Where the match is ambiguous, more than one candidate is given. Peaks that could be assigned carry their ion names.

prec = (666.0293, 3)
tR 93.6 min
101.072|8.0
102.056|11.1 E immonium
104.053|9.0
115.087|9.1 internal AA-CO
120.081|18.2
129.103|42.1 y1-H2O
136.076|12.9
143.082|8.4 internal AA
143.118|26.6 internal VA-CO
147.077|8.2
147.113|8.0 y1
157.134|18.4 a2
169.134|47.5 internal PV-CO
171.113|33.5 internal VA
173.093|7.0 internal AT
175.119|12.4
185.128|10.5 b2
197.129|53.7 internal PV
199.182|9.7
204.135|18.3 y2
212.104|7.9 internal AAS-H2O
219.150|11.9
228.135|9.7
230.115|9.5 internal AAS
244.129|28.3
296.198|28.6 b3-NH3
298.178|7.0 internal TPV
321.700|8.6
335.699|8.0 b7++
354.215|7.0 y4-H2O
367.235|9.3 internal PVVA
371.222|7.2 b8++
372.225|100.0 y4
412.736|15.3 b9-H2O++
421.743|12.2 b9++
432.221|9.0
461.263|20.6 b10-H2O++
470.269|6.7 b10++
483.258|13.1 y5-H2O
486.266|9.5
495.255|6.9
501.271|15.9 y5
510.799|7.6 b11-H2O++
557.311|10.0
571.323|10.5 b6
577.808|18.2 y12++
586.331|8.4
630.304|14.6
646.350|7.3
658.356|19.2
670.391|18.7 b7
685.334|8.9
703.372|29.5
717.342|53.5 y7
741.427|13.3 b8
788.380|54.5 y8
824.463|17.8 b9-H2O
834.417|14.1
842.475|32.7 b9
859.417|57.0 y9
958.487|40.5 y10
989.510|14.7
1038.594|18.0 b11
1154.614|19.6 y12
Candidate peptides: {"AIKGSNVATPVVAASEEPAGK": 0.99}
Modifications: none
Formula: C86H146N24O30
Calculated monoisotopic mass: 1995.0637 Da
Mass error: +1.2 ppm
Backbone bonds with an ion: 14 of 20
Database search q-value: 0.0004
Precursor neutral mass: 1995.066 Da

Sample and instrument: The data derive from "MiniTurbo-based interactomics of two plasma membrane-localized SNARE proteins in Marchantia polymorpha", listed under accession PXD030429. The sample was sourced from Marchantia polymorpha. Proteins were proteolysed with trypsin. The instrument in this experiment was Q Exactive; ions were fragmented by HCD.